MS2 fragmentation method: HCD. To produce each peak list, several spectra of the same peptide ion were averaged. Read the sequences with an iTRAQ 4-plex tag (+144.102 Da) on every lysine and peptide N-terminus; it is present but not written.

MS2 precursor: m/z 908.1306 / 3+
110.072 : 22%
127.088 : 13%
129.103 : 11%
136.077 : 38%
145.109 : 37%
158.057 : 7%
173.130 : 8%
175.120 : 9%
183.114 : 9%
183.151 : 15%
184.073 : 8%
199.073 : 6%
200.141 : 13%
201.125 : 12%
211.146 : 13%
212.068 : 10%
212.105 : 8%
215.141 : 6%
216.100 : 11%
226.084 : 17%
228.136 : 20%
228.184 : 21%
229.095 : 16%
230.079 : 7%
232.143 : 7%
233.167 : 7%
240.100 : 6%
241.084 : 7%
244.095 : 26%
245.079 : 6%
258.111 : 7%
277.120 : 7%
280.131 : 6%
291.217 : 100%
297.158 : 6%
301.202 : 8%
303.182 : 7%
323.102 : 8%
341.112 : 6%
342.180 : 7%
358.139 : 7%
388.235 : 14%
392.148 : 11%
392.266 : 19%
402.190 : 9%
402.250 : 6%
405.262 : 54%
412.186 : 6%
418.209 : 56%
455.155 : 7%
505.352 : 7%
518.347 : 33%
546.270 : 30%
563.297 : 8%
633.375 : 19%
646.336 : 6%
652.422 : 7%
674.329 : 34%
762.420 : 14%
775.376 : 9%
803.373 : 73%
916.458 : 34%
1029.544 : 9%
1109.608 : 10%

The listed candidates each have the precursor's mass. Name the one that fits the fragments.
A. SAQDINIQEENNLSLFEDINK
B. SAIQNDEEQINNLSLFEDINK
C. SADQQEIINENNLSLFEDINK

Option: C; peptide: SADQQEIINENNLSLFEDINK. Matched ions (b and y): 9 for A, 8 for B and 14 for C.

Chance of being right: 0.99
Fragment matches: [(291.217, "y1"), (405.262, "y2"), (518.347, "y3"), (633.375, "y4"), (762.420, "y5"), (1109.608, "y8"), (232.143, "b1"), (303.182, "b2"), (418.209, "b3"), (546.270, "b4"), (674.329, "b5"), (803.373, "b6"), (916.458, "b7"), (1029.544, "b8"), (388.235, "y2-NH3"), (646.336, "a5"), (775.376, "a6"), (173.130, "int LS-CO"), (183.114, "int LS-H2O"), (200.141, "int IN-CO"), (201.125, "int LS"), (216.100, "int DQ-CO"), (228.136, "int IN"), (229.095, "int NN"), (240.100, "int QE-H2O"), (244.095, "int DQ"), (245.079, "int ED"), (258.111, "int QE"), (277.120, "int FE"), (342.180, "int NNL"), (358.139, "int NEN"), (392.148, "int FED"), (145.109, "whole tag")]